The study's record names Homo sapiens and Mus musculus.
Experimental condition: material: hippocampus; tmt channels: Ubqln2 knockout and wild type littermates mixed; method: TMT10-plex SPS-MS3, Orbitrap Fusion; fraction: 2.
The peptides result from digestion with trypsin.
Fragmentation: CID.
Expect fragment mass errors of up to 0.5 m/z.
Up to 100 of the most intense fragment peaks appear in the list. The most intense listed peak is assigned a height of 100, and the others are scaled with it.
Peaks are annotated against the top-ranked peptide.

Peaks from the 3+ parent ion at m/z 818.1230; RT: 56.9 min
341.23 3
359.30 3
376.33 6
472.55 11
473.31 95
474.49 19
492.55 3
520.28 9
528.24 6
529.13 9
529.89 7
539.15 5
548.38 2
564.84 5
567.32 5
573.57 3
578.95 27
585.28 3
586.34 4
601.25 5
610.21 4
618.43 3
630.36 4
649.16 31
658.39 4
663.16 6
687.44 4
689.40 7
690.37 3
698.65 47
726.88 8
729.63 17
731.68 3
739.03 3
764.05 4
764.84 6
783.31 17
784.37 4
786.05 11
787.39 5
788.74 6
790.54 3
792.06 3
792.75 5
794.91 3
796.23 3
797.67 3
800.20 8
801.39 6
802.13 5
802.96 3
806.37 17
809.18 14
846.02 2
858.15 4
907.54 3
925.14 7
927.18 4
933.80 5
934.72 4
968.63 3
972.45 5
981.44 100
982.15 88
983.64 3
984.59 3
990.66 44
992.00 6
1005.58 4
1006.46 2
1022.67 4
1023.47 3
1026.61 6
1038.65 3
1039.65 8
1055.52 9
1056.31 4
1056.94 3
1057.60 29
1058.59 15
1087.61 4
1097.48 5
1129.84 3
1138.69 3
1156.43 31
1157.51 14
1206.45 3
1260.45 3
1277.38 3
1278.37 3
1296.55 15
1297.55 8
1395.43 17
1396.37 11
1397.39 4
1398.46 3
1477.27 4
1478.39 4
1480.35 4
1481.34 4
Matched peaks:
y1	376.33
y2	473.31
y3	586.34
y4	687.44
y8	1057.60
y8++	529.13
y11	1296.55
y11++	649.16
b5	601.25
b6	658.39
b10	984.59
b11	1055.52
b12	1156.43
b12++	578.95
b15++	698.65
b21++	990.66
b21-H2O++	981.44
y2 13C	474.49
y8 13C	1058.59
b12 13C	1157.51
y11 13C	1297.55
Possible peptides:
#1 (tmt)-AASAAGASPAATPAAPESGTIPK(tmt): 0.99
Elemental formula: C101[13C]8H180N26[15N]2O35
Share of listed intensity explained: 51%
Backbone bonds with an ion: 10 of 22
From protein: Alkyldihydroxyacetonephosphate synthase, peroxisomal (Agps, Q8C0I1)
Residues: 50-72